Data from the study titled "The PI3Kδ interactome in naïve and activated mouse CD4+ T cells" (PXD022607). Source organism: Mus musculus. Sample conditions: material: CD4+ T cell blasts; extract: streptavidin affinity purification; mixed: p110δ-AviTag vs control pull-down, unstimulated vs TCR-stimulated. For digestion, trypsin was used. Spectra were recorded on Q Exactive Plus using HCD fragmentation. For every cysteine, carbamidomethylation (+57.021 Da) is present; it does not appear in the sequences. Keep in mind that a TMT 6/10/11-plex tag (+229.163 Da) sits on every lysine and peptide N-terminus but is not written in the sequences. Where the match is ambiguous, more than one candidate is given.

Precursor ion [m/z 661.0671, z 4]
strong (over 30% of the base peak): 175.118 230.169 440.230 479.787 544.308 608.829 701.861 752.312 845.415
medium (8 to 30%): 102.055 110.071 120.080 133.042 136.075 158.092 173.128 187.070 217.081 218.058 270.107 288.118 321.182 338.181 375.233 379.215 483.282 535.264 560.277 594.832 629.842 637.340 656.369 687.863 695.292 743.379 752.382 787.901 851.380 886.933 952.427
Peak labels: 175.118 (y1); 375.233 (y3); 535.264 (y4); 695.292 (y5); 752.312 (y6); 851.380 (y7); 952.427 (y8); 479.787 (b5++); 544.308 (b6++); 608.829 (b7++); 637.340 (b8++); 701.861 (b9++); 752.382 (b10++); 787.901 (b11++); 845.415 (b12++); 158.092 (y1-NH3); 743.379 (b10-H2O++); 886.933 (b13-H2O++); 187.070 (internal EG); 217.081 (internal DT); 218.058 (internal GC); 270.107 (internal GET-H2O); 288.118 (internal GET); 102.055 (imm. E); 133.042 (imm. C(cam)); 230.169 (whole tag)
ID: AGNEKEEGETADTVGCCSLR
Match probability: 0.99
Mods: only the fixed ones
Monoisotopic mass: 2640.2525 Da
Intensity explained: 73%
Backbone bonds with an ion: 14 of 19
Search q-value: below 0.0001
Taxon: Mus musculus
Stretches of unproven order: A1-K5, S18-L19